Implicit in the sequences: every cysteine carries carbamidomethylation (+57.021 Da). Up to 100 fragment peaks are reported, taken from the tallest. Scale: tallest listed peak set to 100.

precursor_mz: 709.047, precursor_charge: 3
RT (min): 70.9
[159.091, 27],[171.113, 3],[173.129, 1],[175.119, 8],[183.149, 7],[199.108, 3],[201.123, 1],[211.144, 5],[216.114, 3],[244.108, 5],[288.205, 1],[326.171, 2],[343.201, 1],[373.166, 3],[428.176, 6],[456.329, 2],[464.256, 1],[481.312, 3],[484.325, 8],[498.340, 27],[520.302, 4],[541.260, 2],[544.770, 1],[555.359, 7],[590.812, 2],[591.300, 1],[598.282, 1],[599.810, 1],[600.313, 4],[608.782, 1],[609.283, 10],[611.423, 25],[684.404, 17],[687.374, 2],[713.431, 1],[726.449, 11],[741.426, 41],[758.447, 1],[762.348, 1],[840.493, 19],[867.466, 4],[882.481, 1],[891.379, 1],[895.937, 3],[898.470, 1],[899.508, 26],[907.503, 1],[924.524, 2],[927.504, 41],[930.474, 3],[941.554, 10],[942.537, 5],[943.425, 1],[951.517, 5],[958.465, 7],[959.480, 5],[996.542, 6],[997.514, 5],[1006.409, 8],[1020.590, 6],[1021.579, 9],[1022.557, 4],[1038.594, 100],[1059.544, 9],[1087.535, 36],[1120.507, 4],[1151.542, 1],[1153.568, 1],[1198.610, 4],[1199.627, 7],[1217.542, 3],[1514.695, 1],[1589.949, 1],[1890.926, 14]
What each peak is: 175.119: y1; 288.205: y2; 498.340: y4; 611.423: y5; 726.449: y6; 840.493: y7; 1038.594: y9; 599.810: y10++; 484.325: b4; 555.359: b5; 684.404: b6; 741.426: b7; 927.504: b8; 464.256: b8++; 1087.535: b9; 1514.695: b13; 481.312: y4-NH3; 1020.590: y9-H2O; 590.812: y10-H2O++; 591.300: y10-NH3++; 456.329: a4; 713.431: a7; 899.508: a8; 1059.544: a9; 171.113: internal PT-CO; 183.149: internal LP-CO; 199.108: internal PT; 211.144: internal LP; 216.114: internal GW-CO; 244.108: internal GW; 326.171: internal DLP; 428.176: internal PTND; 541.260: internal PTNDL; 159.091: immonium W
Possible identities:
- RTLIAEGWCPTNDLPLIR | 0.99
Mods: only the fixed ones
Chemical formula: C94H153N27O27S
Matched intensity: 75%
Backbone bonds with an ion: 12 of 17
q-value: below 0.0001
Protein match: V-type proton ATPase subunit a (SMACR_08441, A0A8S8ZFZ8)
Observed mass: 2124.119 Da

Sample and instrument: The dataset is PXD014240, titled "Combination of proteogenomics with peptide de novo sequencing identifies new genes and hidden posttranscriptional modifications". The sample under study is from Sordaria macrospora. Recorded for this sample: strain: R19027 (wild type); genotype: wild type; genome: PRJNA391581; material: mycelium; time: 7 days; medium: BMM liquid medium; method: trypsin digestion, pH 8. The peptides come from proteins digested with trypsin.